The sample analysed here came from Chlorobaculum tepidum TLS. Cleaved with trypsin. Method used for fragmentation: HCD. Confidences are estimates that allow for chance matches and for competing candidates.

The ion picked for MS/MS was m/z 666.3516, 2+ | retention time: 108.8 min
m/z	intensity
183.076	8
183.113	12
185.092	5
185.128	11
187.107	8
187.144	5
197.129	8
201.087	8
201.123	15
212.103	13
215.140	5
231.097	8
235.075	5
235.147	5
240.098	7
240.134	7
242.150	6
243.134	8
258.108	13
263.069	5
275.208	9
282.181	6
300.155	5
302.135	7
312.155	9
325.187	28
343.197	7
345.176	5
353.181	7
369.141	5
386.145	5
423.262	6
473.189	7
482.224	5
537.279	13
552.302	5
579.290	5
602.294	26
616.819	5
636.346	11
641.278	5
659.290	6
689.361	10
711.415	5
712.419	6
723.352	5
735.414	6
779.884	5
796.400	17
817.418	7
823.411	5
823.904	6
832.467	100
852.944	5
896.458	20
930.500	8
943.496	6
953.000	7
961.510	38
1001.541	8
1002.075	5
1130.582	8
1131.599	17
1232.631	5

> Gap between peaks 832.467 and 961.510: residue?
Between the peaks lies a gap of 129.043, matching glutamate (E), for which the residue mass is 129.043.

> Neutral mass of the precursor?
1330.689 Da, found by subtracting 1.00728 from the m/z and multiplying the difference by 2.

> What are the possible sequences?
EAGIEPVVSQFR
Confidence in the match: very high, 99%

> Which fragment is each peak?
537.279 y4, 636.346 y5, 735.414 y6, 832.467 y7, 961.510 y8, 201.087 b2, 258.108 b3, 943.496 y8-H2O, 183.076 b2-H2O, 240.098 b3-H2O, 353.181 b4-H2O, 482.224 b5-H2O, 242.150 internal AGI, 300.155 internal GIE

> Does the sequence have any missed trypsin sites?
Missed sites: 0.

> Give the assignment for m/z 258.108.
At m/z 258.108: b3, corresponding to the first 3 residues (EAG), charge 1+.

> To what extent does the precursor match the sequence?
Theory gives m/z 666.3513; the error is then +0.4 ppm.

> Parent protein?
Esterase/lipase, putative (CT2087, Q8KAR8), residues 194 to 205.